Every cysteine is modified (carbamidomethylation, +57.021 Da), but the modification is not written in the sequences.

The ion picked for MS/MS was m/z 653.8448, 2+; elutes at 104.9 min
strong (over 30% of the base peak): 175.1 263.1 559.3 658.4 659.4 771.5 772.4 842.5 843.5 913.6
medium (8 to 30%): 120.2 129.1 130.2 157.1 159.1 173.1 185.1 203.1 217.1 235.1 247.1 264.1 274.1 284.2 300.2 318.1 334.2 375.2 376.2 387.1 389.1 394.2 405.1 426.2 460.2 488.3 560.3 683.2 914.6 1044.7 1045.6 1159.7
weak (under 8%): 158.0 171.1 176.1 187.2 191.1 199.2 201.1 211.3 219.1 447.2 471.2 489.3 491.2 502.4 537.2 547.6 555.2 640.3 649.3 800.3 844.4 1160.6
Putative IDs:
#1 FDMAAIVALAER: very strong
Chemical formula: C58H95N15O17S | Monoisotopic mass: 1305.6751 Da | Cleavages seen: 10 of 11 | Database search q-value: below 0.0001 | Neutral mass: 1305.675 Da
Peaks accounted for:
m/z 157.1: y1-H2O
m/z 175.1: y1
m/z 235.1: a2
m/z 263.1: b2
m/z 375.2: y3
m/z 376.2: b3-H2O
m/z 394.2: b3
m/z 447.2: b4-H2O
m/z 471.2: y4-NH3
m/z 488.3: y4
m/z 489.3: y4 M+1
m/z 559.3: y5
m/z 560.3: y5 M+1
m/z 640.3: y6-H2O
m/z 649.3: b6
m/z 658.4: y6
m/z 659.4: y6 M+1
m/z 771.5: y7
m/z 772.4: y7 M+1
m/z 842.5: y8
m/z 843.5: y8 M+1
m/z 913.6: y9
m/z 914.6: y9 M+1
m/z 1044.7: y10
m/z 1045.6: y10 M+1
m/z 1159.7: y11
m/z 1160.6: y11 M+1

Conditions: Sample: Mycolicibacterium smegmatis. enzyme=trypsin. The instrument in this experiment was Orbitrap Fusion. Fragments were measured at unit resolution, so match them within 0.5 m/z.